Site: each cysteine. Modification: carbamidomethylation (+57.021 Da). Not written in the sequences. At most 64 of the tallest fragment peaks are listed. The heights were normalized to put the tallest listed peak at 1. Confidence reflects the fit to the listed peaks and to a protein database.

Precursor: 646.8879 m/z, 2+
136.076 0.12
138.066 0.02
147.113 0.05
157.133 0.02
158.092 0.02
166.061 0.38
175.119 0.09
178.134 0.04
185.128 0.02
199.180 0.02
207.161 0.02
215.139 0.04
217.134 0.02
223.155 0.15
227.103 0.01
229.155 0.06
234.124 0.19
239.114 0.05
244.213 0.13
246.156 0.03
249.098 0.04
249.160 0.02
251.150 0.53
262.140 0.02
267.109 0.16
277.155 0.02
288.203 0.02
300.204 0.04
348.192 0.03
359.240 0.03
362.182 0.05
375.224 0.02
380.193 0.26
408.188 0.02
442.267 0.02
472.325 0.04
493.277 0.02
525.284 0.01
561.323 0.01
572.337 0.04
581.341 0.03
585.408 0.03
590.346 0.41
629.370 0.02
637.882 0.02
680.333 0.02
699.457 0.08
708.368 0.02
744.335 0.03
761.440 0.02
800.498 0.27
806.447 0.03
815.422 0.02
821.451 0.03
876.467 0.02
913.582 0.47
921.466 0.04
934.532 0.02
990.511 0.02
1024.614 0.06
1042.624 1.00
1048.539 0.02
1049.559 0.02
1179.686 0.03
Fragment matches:
y1: 175.119
y2: 246.156
y3: 359.240
y4: 472.325
y5: 585.408
y6: 699.457
y7: 800.498
y8: 913.582
y9: 1042.624
y10: 1179.686
y10^2+: 590.346
b2: 251.150
b3: 380.193
b4: 493.277
b6: 708.368
b7: 821.451
b8: 934.532
y1-NH3: 158.092
y9-H2O: 1024.614
y10-H2O^2+: 581.341
b3-H2O: 362.182
a2: 223.155
precursor-H2O^2+: 637.882
int(IA-CO): 157.133
int(IA): 185.128
int(LT): 215.139
int(HE-CO): 239.114
int(HE-H2O): 249.098
int(HE): 267.109
int(LTNL): 442.267
Call: IHELTNLLIAR
Certainty: 99%
Formula: C58H101N17O16 | Monoisotopic mass: 1291.7612 Da | Mass error: +0.0 ppm | Share of listed intensity explained: 72% | Bonds covered: 10 of 10 | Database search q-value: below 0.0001 | Taxon: Entamoeba histolytica | Observed mass: 1291.761 Da

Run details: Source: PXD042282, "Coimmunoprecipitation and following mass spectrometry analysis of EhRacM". The origin of the sample is Entamoeba histolytica HM-1:IMSS. Experimental condition: strain: HM-1:IMSS; material: trophozoites; genotype: empty vector (pEhEx-HA mock); treatment: DSP crosslinking; medium: BIS medium; extract: anti-HA co-immunoprecipitation eluate. Enzymatic digestion was performed using trypsin. The instrument in this experiment was Orbitrap Fusion Lumos.